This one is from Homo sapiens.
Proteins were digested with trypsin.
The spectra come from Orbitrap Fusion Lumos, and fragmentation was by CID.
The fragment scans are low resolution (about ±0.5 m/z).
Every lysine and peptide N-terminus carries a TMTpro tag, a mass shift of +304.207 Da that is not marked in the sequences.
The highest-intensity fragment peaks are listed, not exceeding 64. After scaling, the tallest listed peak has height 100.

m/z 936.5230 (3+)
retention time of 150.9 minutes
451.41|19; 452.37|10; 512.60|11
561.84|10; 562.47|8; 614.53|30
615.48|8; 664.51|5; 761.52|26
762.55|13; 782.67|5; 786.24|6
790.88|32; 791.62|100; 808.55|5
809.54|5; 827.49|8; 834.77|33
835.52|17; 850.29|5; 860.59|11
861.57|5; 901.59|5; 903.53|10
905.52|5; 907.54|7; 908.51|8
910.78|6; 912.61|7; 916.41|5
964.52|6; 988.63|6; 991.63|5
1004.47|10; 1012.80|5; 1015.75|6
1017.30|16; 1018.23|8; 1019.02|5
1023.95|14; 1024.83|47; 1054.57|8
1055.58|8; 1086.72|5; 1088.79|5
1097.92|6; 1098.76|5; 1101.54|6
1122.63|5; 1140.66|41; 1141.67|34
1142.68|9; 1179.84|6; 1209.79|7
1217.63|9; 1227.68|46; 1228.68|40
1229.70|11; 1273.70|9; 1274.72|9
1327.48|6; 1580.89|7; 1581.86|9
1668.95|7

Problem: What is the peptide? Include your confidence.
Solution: FPDYLTVSPPIGDLQVFYK (99%)

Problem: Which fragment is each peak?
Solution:
| m/z | ion |
|---|---|
| 451.41 | y1 |
| 614.53 | y2 |
| 615.48 | y2 isotope |
| 664.51 | b3 |
| 761.52 | y3 |
| 762.55 | y3 isotope |
| 790.88 | y11++ |
| 809.54 | b4-H2O |
| 827.49 | b4 |
| 834.77 | y12++ |
| 860.59 | y4 |
| 861.57 | y4 isotope |
| 901.59 | b14-H2O++ |
| 910.78 | b14++ |
| 912.61 | a5 |
| 988.63 | y5 |
| 1023.95 | b16++ |
| 1088.79 | b17-H2O++ |
| 1122.63 | b7-H2O |
| 1140.66 | b7 |
| 1141.67 | b7 isotope |
| 1209.79 | b8-H2O |
| 1227.68 | b8 |
| 1228.68 | b8 isotope |
| 1273.70 | y8 |
| 1274.72 | y8 isotope |
| 1580.89 | y11 |

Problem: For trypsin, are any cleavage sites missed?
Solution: It has none.

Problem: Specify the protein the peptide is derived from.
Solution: Arginine--tRNA ligase, cytoplasmic (RARS1, P54136), residues 256 to 274.

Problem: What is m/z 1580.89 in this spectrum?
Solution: Ion: y11. m/z: 1580.89. Corresponds to the last 11 residues (PPIGDLQVFYK), charge 1+.